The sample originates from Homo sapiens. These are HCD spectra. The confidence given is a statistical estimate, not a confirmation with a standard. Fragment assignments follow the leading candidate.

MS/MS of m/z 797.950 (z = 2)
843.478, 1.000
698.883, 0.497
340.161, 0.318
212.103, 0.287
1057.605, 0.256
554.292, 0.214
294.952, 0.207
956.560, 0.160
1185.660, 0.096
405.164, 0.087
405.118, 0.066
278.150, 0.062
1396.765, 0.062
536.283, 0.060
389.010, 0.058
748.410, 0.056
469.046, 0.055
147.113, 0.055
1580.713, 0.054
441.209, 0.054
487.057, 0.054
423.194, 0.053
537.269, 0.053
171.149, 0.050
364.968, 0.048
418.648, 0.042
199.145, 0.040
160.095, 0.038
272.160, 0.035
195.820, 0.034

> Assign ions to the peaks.
147.113: y1 +K; 278.150: y2 +M; 843.478: y7; 956.560: y8 +L; 1057.605: y9 +T; 1185.660: y10 +Q; 1396.765: y12 +PN; 698.883: y12²⁺; 748.410: y13²⁺ +V; 199.145: b2 +VV; 171.149: a2; 212.103: PN internal; 340.161: PNQ internal; 441.209: PNQT internal; 554.292: PNQTL internal

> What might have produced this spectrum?
VVPNQTLPQLNIMK (confidence 99%)

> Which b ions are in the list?
b2.

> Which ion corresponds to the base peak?
The peak at m/z 843.478 is the ion y7, which here means the last 7 residues (PQLNIMK), charge 1+.

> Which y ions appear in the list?
y1, y2, y7, y8, y9, y10, y12 and y13.

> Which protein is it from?
Inositol polyphosphate 5-phosphatase OCRL (OCRL, Q01968), residues 400 to 413.